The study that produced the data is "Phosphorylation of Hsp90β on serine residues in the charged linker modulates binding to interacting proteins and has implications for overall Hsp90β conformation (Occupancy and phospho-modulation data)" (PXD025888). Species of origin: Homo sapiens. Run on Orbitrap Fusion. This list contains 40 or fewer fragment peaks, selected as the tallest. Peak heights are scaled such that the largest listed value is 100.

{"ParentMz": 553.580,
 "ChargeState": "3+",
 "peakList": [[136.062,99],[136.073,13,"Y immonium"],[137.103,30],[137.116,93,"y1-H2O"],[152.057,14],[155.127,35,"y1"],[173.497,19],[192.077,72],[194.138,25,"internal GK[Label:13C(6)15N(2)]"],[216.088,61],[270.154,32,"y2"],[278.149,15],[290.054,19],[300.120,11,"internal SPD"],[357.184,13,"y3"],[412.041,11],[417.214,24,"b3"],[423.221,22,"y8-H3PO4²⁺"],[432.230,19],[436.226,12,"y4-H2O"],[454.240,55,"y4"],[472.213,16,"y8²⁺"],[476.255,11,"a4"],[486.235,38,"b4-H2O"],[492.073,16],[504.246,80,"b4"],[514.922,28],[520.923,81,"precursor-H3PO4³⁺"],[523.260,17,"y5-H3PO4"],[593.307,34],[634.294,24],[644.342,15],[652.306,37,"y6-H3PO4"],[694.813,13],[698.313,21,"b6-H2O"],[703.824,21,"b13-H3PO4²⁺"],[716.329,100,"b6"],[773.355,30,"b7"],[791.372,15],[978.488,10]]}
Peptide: R[Label:13C(6)15N(4)]SYSPDGK[Label:13C(6)15N(2)]ES[Phospho]PSDK[Label:13C(6)15N(2)]
Conf.: secure
PTMs: a heavy SILAC label on R1, a heavy SILAC label on K8, phosphorylation on S10 and a heavy SILAC label on K14; Chemical formula: C46[13C]18H102N11[15N]8O29P; Theoretical neutral mass: 1657.7195 Da; Intensity explained: 61%; From protein: Matrin-3 (MATR3, P43243); Location: 595-608; Organism: Homo sapiens; Observed mass: 1657.718 Da; Residues the ladder does not order: R1-Y3, P5-D6, K8-S10